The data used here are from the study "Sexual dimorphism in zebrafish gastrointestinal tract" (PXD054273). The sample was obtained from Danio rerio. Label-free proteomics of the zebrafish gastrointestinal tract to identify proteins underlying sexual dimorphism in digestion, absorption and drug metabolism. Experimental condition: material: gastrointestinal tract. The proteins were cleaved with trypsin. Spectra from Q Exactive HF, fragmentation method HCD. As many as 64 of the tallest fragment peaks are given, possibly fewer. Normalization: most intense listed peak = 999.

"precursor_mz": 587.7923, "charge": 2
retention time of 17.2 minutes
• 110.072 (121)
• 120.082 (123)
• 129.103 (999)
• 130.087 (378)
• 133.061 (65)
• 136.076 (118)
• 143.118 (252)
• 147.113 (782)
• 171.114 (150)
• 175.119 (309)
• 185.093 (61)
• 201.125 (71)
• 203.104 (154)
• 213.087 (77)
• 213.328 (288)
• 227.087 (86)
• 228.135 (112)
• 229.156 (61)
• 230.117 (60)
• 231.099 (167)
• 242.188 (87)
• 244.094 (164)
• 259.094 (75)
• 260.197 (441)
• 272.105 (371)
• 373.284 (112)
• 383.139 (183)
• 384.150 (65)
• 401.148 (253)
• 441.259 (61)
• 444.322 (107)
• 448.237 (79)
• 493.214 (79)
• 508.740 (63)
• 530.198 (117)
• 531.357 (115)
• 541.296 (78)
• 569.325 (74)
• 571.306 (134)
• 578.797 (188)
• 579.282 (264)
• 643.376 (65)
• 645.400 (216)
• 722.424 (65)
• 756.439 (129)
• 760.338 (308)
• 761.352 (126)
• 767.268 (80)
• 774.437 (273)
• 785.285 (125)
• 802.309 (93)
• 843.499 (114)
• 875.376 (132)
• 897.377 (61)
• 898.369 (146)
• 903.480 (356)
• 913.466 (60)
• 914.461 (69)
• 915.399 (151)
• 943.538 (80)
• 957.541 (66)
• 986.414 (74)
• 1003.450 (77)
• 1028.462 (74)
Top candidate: C[Pyro-carbamidomethyl]KEENSAILK [75%]; else none of these [25%]
What each peak is: y(1)-H2O 129.103 | y(1) 147.113 | y(2) 260.197 | y(1)-NH3 130.087 | b(2) 272.105 | y(8) 903.480 | y(7) 774.437 | precursor-NH3^2+ 579.282 | b(3) 401.148 | y(6) 645.400 | precursor-H2O^2+ 578.797 | b(3)-H2O 383.139 | internal-EE-CO 231.099 | internal-EN 244.094 | b(8) 915.399 | b(8)-NH3 898.369 | y(7)-H2O 756.439 | b(7)-NH3 785.285 | b(4) 530.198 | y(5) 531.357 | y(3) 373.284 | y(4) 444.322 | b(7) 802.309 | y(2)-H2O 242.188 | internal-EE 259.094 | b(9) 1028.462 | b(8)-H2O 897.377